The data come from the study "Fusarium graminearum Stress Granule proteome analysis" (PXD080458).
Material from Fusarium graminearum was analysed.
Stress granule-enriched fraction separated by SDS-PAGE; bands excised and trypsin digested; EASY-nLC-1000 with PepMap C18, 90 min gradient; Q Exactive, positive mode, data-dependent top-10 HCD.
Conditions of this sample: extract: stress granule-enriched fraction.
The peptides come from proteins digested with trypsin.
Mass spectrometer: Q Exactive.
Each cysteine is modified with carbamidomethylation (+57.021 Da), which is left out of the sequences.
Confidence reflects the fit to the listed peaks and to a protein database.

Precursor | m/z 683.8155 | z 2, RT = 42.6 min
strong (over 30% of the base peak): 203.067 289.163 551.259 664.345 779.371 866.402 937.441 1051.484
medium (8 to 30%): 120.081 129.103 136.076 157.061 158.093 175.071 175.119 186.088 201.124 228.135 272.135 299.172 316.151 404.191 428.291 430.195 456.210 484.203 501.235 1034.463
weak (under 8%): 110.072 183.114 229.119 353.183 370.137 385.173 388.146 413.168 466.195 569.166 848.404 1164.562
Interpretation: SDLNASDLFDNR (confidence 0.99)
PTMs: none | Molecular formula: C56H87N17O23 | Monoisotopic mass: 1365.6161 Da | Error: +0.3 ppm | Backbone bonds with an ion: 10 of 11 | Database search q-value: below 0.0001 | Protein's organism: Gibberella zeae | Observed mass: 1365.616 Da | Order taken from the database: S1-D2
Matched peaks: 120.08: immonium F; 158.09: y1-17; 175.07: a2; 175.12: y1; 186.09: int(NA); 201.12: int(DL-28); 203.07: b2; 228.14: int(LN); 229.12: int(DL); 272.14: y2-17; 289.16: y2; 299.17: int(LNA); 316.15: b3; 388.15: int(NASD); 404.19: y3; 413.17: b4-17; 430.20: b4; 484.20: b5-17; 501.24: b5; 551.26: y4; 664.35: y5; 779.37: y6; 866.40: y7; 937.44: y8; 1034.46: y9-17; 1051.48: y9; 1164.56: y10